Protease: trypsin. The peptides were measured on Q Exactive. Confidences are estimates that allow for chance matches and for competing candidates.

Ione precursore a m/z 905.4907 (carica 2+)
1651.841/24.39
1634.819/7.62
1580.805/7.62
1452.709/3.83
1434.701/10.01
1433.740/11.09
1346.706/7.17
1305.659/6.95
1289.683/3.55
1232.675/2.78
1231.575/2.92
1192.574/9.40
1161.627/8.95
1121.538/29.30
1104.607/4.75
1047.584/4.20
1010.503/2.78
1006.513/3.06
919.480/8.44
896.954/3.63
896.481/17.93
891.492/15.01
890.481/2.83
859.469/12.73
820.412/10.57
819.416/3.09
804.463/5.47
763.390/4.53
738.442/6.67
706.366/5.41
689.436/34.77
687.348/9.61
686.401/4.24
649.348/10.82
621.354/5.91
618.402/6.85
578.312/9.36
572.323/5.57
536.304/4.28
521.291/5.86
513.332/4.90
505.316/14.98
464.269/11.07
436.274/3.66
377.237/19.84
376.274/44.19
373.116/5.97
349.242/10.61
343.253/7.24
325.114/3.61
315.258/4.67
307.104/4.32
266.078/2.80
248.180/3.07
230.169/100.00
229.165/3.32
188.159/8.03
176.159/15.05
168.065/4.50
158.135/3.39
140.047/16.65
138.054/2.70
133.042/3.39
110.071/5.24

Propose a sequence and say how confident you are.
[TMT6plex]-FSGGAGGGVSN[Deamidated]ALEK[TMT6plex]
Probability: 99%

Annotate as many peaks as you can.
376.27 is y1, 505.32 is y2, 618.40 is y3, 689.44 is y4, 804.46 is y5, 891.49 is y6, 1047.58 is y8, 1104.61 is y9, 1161.63 is y10, 1232.68 is y11, 1289.68 is y12, 1346.71 is y13, 1433.74 is y14, 377.24 is b1, 464.27 is b2, 521.29 is b3, 578.31 is b4, 649.35 is b5, 706.37 is b6, 763.39 is b7, 820.41 is b8, 919.48 is b9, 1006.51 is b10, 1121.54 is b11, 1192.57 is b12, 1305.66 is b13, 1434.70 is b14, 349.24 is a1, 436.27 is a2, 621.35 is a5, 896.48 is precursor-H2O++, 230.17 is cleaved tag

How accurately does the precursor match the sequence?
The calculated m/z comes out at 905.4910, for an error of -0.3 ppm.

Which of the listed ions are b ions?
b1, b2, b3, b4, b5, b6, b7, b8, b9, b10, b11, b12, b13 and b14.